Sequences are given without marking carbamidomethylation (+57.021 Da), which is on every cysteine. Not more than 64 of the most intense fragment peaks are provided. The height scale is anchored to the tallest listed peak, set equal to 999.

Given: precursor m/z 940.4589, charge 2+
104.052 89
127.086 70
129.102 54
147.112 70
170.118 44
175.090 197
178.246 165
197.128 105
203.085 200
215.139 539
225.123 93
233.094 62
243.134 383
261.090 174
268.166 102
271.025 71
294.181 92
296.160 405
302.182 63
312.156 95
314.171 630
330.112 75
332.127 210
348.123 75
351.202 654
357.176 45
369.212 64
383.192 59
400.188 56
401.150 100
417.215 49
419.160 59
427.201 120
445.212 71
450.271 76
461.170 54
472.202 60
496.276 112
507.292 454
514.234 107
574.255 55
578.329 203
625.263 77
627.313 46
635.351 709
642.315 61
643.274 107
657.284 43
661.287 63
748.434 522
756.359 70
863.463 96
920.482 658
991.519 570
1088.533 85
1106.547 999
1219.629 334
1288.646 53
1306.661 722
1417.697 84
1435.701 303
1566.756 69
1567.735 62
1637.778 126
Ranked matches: {"EIAMESIDAGDIGAGVGFK": 0.99}
Modifications: none
Chemical formula: C81H130N20O29S
Theoretical neutral mass: 1878.9033 Da
Precursor mass error: -0.0 ppm
Bonds covered: 17 of 18
From protein: Elongation factor G (fusA, A0A0S3UJJ2)
Protein positions: 366-384
Organism: Prevotella intermedia
Observed mass: 1878.903 Da
Order not shown by the fragments: E1-I2
Marked peaks:
  104.05 imm(M)
  129.10 y1-H2O
  147.11 y1
  175.09 internal-AM-CO
  203.09 internal-AM
  215.14 a2
  225.12 b2-H2O
  233.09 internal-ME-CO
  243.13 b2
  261.09 internal-ME
  294.18 y2
  296.16 b3-H2O
  314.17 b3
  330.11 internal-MES-H2O
  332.13 internal-AME
  348.12 internal-MES
  351.20 y3
  357.18 internal-IDAG
  417.22 a4
  419.16 internal-AMES
  427.20 b4-H2O
  445.21 b4
  450.27 y4
  507.29 y5
  574.26 b5
  578.33 y6
  635.35 y7
  643.27 b6-H2O
  661.29 b6
  748.43 y8
  756.36 b7-H2O
  863.46 y9
  920.48 y10
  991.52 y11
  1088.53 y12-H2O
  1106.55 y12
  1219.63 y13
  1288.65 y14-H2O
  1306.66 y14
  1417.70 y15-H2O
  1435.70 y15
  1566.76 y16
  1637.78 y17

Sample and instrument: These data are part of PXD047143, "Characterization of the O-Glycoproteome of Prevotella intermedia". The sample was prepared from Prevotella intermedia ATCC 25611 = DSM 20706. Sample conditions: strain: ATCC 25611. Protein cleavage by trypsin. Which instrument? Orbitrap Fusion Lumos.